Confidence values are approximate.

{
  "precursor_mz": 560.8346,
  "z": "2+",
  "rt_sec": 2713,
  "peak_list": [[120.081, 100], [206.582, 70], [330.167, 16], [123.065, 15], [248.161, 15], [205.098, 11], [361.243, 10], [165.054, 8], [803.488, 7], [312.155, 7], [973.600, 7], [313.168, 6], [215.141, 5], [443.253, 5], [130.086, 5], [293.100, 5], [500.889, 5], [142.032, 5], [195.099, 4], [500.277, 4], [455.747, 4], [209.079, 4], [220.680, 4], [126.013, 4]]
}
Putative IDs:
* FGLDTLIITK	99%
Molecular formula: C53H89N11O15
Theoretical neutral mass: 1119.6540 Da
Explained intensity: 58%
Residues whose order the peaks leave open: D4-I7, T9-K10
What each peak is:
Imm-F	120.081
y1-NH3	130.086
b2	205.098
int. TL	215.141
y2	248.161
int. LDT-H2O	312.155
int. LDT	330.167
y3	361.243
int. LDTL	443.253
y7	803.488
y9	973.600

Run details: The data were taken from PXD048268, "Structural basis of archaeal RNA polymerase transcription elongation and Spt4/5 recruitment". The analysed material came from Pyrococcus furiosus. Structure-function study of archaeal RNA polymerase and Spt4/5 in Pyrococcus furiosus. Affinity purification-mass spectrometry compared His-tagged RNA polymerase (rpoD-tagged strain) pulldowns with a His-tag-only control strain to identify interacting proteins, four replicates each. Recorded for this sample: strain: HisOnly; material: His-tag affinity eluate from cell lysate; genotype: plasmid expressing 6xHis-tag only; treatment: pulldown bait: His-tag only (control); time: 12 hours growth; medium: half-strength SME with yeast extract, peptone, pyruvate; setting: 95 °C, anaerobic. The proteins underwent trypsin digestion. Measurements were performed with Q Exactive HF as the instrument.